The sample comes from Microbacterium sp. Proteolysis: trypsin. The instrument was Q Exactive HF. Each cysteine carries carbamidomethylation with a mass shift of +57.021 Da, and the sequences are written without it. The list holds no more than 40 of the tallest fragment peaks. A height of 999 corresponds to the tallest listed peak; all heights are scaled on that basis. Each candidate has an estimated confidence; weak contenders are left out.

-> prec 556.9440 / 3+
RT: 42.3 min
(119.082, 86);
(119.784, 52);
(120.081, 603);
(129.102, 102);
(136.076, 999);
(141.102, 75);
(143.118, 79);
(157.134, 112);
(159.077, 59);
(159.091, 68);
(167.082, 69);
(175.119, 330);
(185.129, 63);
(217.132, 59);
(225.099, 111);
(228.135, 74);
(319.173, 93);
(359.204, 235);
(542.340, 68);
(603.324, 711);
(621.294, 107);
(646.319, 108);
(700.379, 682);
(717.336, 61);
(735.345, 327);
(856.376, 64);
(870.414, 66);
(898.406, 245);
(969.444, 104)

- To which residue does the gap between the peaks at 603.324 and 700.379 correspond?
  The residue matching the gap of 97.055 is proline (P), residue mass 97.053.

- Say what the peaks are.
  175.119 -> y1, 359.204 -> y3, 603.324 -> y5, 700.379 -> y6, 225.099 -> b2, 621.294 -> b6, 735.345 -> b8, 898.406 -> b9, 969.444 -> b10, 717.336 -> b8-H2O, 870.414 -> a9, 120.081 -> F immonium, 136.076 -> Y immonium

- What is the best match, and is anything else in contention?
  SHPLGEGGYAPPFPSR - near certain, 99%

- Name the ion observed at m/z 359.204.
  Peak m/z 359.204 -> y3: the last 3 residues (PSR), charge 1+.

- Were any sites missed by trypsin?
  Zero.

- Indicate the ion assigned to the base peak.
  At m/z 136.076: Y immonium, corresponding to the immonium ion of tyrosine.

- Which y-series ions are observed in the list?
  y1, y3, y5 and y6.